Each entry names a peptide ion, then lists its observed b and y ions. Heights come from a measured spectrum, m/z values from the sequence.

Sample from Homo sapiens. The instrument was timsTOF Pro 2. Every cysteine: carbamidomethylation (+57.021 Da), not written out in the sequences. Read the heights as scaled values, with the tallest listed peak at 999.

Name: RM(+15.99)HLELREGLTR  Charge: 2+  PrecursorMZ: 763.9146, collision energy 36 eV
441.203 124 b3
554.287 103 b4
683.329 136 b5
731.416 307 y6
796.413 122 b6
844.500 999 y7
973.543 129 y8
1081.557 133 b8
1086.627 140 y9
1251.663 107 b10

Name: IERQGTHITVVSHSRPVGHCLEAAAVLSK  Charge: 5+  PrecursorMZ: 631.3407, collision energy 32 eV
234.145 96 y2
243.134 366 b2
347.229 296 y3
411.714 554 b7++
446.297 395 y4
468.257 570 b8++
517.334 483 y5
518.780 999 b9++
568.315 616 b10++
588.372 370 y6
599.816 679 y11++
628.327 549 y12++
659.409 216 y7
677.861 570 y13++
685.363 79 b6
788.451 341 y8
804.438 354 y15++
822.422 287 b7
847.954 350 y16++
901.535 229 y9
916.483 379 y17++
959.999 333 y18++
1009.534 129 y19++
1046.562 362 b19++

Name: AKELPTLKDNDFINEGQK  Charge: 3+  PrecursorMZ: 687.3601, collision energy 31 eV
329.182 387 b3
332.193 177 y3
442.266 493 b4
461.235 221 y4
498.790 509 b9++
539.319 141 b5
555.811 399 b10++
575.278 387 y5
613.325 249 b11++
654.315 307 y11++
686.859 257 b12++
688.362 462 y6
743.401 116 b13++
753.451 166 b7
809.907 999 y14++
835.431 379 y7
864.944 379 b15++
866.449 360 y15++
893.455 241 b16++
930.971 523 y16++
950.458 219 y8
957.484 263 b17++
995.018 227 y17++
1064.501 172 y9
1179.528 166 y10
1225.642 113 b11
1307.623 216 y11
1618.807 64 y14

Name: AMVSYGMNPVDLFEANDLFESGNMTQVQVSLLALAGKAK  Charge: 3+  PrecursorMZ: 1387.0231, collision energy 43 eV
552.249 652 b5
599.880 846 y12++
658.425 632 y7
740.311 754 b7
763.967 979 y15++
854.354 520 b8
884.593 754 y9
958.535 652 y19++
1023.057 764 y20++
1050.475 510 b10
1096.591 999 y21++
1441.242 489 y27++
1653.358 357 y31++

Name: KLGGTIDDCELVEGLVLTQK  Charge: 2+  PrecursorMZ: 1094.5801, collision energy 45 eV
376.219 999 y3
489.303 627 y4
570.361 323 b6
588.372 421 y5
685.388 891 b7
701.456 539 y6
800.415 813 b8
887.520 920 y8
1089.488 519 b10
1202.572 735 b11
1503.772 313 y13

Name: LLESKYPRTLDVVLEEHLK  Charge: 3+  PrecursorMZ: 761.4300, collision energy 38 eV
260.197 246 y2
328.174 239 y5++
356.218 170 b3
384.716 253 y6++
443.250 462 b4
601.351 395 b10++
655.341 999 y5
658.864 26 b11++
768.425 883 y6
814.475 225 b14++
867.493 90 y7
878.996 21 b15++
920.520 365 y15++
1028.557 277 y17++
1068.589 279 b18++
1085.099 213 y18++
1201.694 135 b10

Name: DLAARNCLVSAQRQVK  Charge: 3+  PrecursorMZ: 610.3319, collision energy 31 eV
229.118 529 b2
408.738 113 y7++
457.729 583 b8++
458.272 605 y8++
507.263 394 b9++
527.294 475 b5
530.341 432 y4
550.779 735 b10++
658.399 421 y5
729.437 561 y6
765.420 297 y13++
792.407 556 b14++
800.939 999 y14++
801.367 427 b7
816.469 978 y7
841.941 513 b15++
914.451 654 b8
915.537 346 y8
1013.520 497 b9
1100.552 205 b10
1458.796 437 y12

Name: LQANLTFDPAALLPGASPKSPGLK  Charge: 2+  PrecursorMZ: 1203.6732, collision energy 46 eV
813.483 651 y8
903.457 767 b8
1038.594 720 y11
1255.668 999 b12
1264.762 697 y13
1503.889 918 y16

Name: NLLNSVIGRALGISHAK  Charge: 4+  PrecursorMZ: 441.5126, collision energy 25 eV
442.241 265 y4
505.299 999 y10++
542.293 617 b5
561.841 641 y11++
611.375 894 y12++
612.346 210 y6
654.891 462 y13++
711.912 931 y14++
768.454 456 y15++
811.467 487 b8

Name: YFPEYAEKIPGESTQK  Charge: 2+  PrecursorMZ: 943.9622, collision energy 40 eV
700.298 564 b5
746.368 999 y7
859.452 542 y8
1116.589 328 y10
1141.556 157 b9